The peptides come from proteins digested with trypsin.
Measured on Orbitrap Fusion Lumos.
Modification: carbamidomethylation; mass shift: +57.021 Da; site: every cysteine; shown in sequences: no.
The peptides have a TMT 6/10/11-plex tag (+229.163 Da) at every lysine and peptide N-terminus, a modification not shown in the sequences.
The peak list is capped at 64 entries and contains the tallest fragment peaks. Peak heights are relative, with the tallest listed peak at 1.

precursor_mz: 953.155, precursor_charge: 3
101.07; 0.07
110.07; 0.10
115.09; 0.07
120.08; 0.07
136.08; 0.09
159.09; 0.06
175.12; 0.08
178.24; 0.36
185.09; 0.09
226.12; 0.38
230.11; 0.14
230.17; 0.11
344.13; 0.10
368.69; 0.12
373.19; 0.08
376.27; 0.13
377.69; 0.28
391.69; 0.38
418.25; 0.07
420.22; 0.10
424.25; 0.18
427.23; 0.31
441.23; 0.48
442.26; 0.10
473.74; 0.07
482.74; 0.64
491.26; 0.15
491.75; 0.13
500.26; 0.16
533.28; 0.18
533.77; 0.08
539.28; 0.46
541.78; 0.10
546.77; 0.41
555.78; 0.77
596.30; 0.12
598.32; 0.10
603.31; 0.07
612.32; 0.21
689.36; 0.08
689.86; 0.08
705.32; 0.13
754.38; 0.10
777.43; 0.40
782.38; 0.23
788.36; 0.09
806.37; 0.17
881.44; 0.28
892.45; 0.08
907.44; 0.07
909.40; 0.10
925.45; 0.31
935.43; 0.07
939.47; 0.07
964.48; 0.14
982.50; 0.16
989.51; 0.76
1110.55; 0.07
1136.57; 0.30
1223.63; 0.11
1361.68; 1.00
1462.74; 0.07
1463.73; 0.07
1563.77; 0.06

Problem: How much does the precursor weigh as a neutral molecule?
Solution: Multiplying (m/z − 1.00728) by 3 gives a neutral mass of 2856.443 Da.

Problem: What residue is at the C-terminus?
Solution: Arginine, i.e. R.

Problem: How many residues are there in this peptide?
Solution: Number of residues: 24.

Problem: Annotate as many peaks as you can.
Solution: 175.12 y1; 420.22 y4; 777.43 y7; 892.45 y8; 989.51 y9; 1136.57 y10; 1361.68 y12; 1462.74 y13; 1563.77 y14; 424.25 b2; 539.28 b3; 596.30 b4; 782.38 b5; 391.69 b5²⁺; 881.44 b6; 441.23 b6²⁺; 982.50 b7; 491.75 b7²⁺; 1110.55 b8; 555.78 b8²⁺; 1223.63 b9; 612.32 b9²⁺; 964.48 b7-H2O; 482.74 b7-H2O²⁺; 546.77 b8-H2O²⁺; 603.31 b9-H2O²⁺; 689.36 b11-H2O²⁺; 754.38 a5; 226.12 int(PQ); 230.11 int(TQ); 344.13 int(PDM); 373.19 int(PQF); 101.07 immonium Q; 110.07 immonium H; 120.08 immonium F; 159.09 immonium W; 230.17 cleaved tag; 689.86 b11-H2O²⁺ isotope

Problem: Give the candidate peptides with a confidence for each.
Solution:
- GHN(deam)GWVTQIATTPQFPDMILSASR, very high

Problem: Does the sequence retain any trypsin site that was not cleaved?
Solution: No missed cleavages.